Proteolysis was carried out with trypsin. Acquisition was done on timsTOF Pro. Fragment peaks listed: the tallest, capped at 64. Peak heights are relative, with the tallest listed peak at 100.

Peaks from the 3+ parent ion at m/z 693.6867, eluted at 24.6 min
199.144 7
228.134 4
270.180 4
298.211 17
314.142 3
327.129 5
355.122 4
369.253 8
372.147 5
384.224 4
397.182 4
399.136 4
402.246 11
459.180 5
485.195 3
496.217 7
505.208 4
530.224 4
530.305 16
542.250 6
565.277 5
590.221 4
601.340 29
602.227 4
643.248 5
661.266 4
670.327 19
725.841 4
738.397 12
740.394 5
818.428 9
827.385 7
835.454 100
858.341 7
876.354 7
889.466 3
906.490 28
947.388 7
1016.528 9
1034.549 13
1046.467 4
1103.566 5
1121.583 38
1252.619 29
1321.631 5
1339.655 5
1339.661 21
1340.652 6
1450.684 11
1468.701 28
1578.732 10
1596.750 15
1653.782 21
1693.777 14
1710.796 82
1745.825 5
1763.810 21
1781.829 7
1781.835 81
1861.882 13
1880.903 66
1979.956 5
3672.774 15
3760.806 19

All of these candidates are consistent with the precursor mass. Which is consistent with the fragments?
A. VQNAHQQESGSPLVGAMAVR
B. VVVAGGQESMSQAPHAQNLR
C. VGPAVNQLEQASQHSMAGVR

Candidate B.

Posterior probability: 99%
Marked peaks:
  402.246 y3
  530.305 y4
  601.340 y5
  738.397 y6
  835.454 y7
  906.490 y8
  1034.549 y9
  1121.583 y10
  1252.619 y11
  1339.655 y12
  670.327 y12++
  1468.701 y13
  1596.750 y14
  1653.782 y15
  827.385 y15++
  1710.796 y16
  1781.835 y17
  1880.903 y18
  1979.956 y19
  199.144 b2
  298.211 b3
  369.253 b4
  740.394 b8
  818.428 y7-NH3
  889.466 y8-NH3
  1103.566 y10-H2O
  1321.631 y12-H2O
  1450.684 y13-H2O
  725.841 y13-H2O++
  1578.732 y14-H2O
  1693.777 y16-NH3
  1763.810 y17-H2O
  228.134 internal-NL
  270.180 internal-VVA
  1340.652 y12 isotope